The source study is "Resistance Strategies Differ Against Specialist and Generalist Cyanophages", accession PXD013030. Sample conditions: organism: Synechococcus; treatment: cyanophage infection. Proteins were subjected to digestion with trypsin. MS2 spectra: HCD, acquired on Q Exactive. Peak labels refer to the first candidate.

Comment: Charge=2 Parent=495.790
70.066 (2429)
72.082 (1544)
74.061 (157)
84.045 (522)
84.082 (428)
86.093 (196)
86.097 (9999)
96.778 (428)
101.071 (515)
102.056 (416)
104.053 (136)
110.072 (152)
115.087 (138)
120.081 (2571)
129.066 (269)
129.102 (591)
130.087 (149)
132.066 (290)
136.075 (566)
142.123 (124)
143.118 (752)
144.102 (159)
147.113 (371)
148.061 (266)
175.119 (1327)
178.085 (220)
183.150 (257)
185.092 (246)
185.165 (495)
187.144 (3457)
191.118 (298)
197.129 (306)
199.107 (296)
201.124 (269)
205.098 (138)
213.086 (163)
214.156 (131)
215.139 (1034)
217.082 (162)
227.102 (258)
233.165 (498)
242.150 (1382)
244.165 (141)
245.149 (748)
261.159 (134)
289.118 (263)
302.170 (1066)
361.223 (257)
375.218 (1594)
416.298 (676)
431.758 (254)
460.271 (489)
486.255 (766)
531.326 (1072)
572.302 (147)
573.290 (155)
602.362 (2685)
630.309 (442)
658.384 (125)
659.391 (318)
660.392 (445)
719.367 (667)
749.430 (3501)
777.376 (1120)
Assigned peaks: 175.119 y1 +R, 416.298 y3 +LK, 531.326 y4 +D, 602.362 y5 +A, 749.430 y6 +F, 375.218 y6++, 431.758 y7++ +I, 129.066 b2 +AG, 242.150 b3 +I, 101.071 a2, 214.156 a3, 233.165 int IF-CO, 261.159 int IF, 84.082 Imm-K-NH3, 86.097 Imm-L/I, 120.081 Imm-F
Call: AGIFADLKR
Confidence in the match: 0.99
PTMs: none
Chemical formula: C45H75N13O12
Calculated monoisotopic mass: 989.5658 Da
Bond coverage: 6 of 8
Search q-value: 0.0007
Residues the ladder does not order: A1-G2, L7-K8